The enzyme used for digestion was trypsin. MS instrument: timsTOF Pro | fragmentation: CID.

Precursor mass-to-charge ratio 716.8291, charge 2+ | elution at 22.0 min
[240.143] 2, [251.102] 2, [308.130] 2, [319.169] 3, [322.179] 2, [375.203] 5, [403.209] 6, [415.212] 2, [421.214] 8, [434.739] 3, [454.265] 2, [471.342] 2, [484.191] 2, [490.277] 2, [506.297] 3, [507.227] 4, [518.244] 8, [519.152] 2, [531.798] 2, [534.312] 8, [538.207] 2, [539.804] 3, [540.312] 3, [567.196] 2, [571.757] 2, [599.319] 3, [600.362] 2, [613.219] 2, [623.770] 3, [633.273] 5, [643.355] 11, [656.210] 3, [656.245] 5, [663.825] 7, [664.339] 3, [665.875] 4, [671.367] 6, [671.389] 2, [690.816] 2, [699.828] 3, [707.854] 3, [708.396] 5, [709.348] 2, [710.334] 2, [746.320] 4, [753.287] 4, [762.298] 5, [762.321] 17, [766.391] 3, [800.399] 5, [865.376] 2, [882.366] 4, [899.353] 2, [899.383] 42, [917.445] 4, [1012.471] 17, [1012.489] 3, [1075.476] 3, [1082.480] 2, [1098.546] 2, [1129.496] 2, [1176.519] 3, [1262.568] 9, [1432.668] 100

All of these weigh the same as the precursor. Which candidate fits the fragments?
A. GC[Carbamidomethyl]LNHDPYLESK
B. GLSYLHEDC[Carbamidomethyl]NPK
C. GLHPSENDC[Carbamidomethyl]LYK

Select B (GLSYLHEDC[Carbamidomethyl]NPK). Compare the matched b and y ions: 0 for A, 8 for B and 1 for C.

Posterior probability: 99%
What each peak is: [(403.209, "b4-H2O"), (421.214, "b4"), (518.244, "y4"), (633.273, "y5"), (671.367, "b6"), (762.298, "y6"), (800.399, "b7"), (882.366, "y7-NH3"), (899.353, "y7"), (1012.471, "y8"), (1075.476, "b9"), (1262.568, "y10"), (1432.668, "p")]